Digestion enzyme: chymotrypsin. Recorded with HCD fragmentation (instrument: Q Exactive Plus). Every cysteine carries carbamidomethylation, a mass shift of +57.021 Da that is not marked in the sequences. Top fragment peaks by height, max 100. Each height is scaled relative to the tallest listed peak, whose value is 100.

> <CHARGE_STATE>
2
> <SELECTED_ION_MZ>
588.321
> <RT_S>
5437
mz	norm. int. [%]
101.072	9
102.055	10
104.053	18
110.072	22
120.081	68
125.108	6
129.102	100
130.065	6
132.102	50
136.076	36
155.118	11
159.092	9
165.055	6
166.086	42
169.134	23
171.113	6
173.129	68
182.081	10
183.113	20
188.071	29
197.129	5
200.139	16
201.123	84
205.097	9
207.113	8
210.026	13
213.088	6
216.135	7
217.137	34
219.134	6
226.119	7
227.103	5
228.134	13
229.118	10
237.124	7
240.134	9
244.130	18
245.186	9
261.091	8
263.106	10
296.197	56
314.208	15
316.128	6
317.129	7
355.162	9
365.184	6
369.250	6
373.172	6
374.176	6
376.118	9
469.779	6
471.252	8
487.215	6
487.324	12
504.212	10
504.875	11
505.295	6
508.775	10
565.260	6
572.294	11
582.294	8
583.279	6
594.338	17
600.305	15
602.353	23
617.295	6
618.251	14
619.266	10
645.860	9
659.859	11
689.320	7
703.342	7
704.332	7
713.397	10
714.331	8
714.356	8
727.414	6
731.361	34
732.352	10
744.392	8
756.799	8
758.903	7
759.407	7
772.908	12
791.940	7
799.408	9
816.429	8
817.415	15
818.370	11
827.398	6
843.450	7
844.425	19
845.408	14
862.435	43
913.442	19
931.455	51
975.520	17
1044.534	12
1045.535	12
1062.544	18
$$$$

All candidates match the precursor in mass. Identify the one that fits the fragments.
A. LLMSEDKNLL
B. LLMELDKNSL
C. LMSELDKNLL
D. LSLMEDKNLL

D (LSLMEDKNLL).

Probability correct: 0.99
Ions assigned: 201.123 b2, 173.129 a2, 296.197 b3-H2O, 931.455 b8, 132.102 y1, 862.435 y7, 602.353 y5, 183.113 b2-H2O, 844.425 y7-H2O, 913.442 b8-H2O, 104.053 imm(M), 1062.544 y9, 975.520 y8, 314.208 b3, 817.415 b7, 845.408 y7-NH3, 1045.535 b9 M+1, 487.324 y4, 1044.534 b9, 102.055 imm(E), 504.212 internal MEDK, 245.186 y2, 376.118 internal MED, 355.162 internal EDK-H2O, 799.408 b7-H2O, 689.320 b6, 487.215 internal EDKN, 374.176 internal LME, 373.172 internal EDK